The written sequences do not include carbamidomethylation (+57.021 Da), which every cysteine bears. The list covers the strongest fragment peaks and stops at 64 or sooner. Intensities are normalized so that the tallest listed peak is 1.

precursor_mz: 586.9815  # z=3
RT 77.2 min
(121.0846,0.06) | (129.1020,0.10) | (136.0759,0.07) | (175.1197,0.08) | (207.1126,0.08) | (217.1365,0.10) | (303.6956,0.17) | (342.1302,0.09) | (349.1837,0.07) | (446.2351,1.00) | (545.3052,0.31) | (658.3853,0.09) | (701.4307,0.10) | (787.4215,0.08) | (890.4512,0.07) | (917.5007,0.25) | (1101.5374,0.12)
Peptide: MLDKIELEEIVPSSR (90%)
PTMs: none | Formula: C76H131N19O26S | Monoisotopic mass: 1757.9233 Da | Intensity explained: 65% | Cleavages seen: 6 of 14 | Protein match: ATP-binding cassette domain-containing protein (IGS65_007565, A0AAX1K2G8) | Organism: Streptococcus mutans | Residues the ladder does not order: M1-E8
Ions assigned: y1 at 175.12, a2 at 217.14, y3 at 349.18, y4 at 446.24, y5 at 545.31, y6 at 658.39, y7 at 787.42, b9 at 1101.54

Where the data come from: The material is from Streptococcus mutans serotype C. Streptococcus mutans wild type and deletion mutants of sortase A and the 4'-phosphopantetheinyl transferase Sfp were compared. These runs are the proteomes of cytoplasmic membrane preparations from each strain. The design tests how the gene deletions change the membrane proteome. Sample details: material: cytoplasmic membrane; medium: Terleckyj defined medium; genotype: sfp deletion. Digestion was done with trypsin. Instrument: Q Exactive HF.